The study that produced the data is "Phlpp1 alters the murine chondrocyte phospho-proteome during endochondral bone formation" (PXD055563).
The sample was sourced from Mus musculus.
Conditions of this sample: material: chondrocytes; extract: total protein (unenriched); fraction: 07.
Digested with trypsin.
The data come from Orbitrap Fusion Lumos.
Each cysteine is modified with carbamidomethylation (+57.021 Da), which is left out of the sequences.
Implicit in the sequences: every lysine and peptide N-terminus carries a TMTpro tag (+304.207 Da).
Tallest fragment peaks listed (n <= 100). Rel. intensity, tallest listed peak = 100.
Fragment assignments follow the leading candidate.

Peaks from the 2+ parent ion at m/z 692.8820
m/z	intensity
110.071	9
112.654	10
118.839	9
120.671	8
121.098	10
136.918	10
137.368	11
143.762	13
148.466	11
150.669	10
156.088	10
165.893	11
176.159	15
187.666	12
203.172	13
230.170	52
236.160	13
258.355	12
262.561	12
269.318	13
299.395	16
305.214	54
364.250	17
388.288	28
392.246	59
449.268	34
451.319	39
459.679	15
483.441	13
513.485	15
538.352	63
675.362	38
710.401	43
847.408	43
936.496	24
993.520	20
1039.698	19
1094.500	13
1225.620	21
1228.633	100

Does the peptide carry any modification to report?
No, none to report.

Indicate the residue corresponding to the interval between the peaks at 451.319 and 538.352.
gap=87.033; residue=serine (S); residue mass=87.032

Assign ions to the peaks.
451.319: y1
538.352: y2
710.401: y4
936.496: y6
993.520: y7
392.246: b1
449.268: b2
675.362: b4
847.408: b6
364.250: a1
305.214: intact tag

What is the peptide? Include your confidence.
  SGPEGDSK | confident

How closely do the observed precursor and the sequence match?
The calculated m/z is 692.8818, so the error is +0.2 ppm.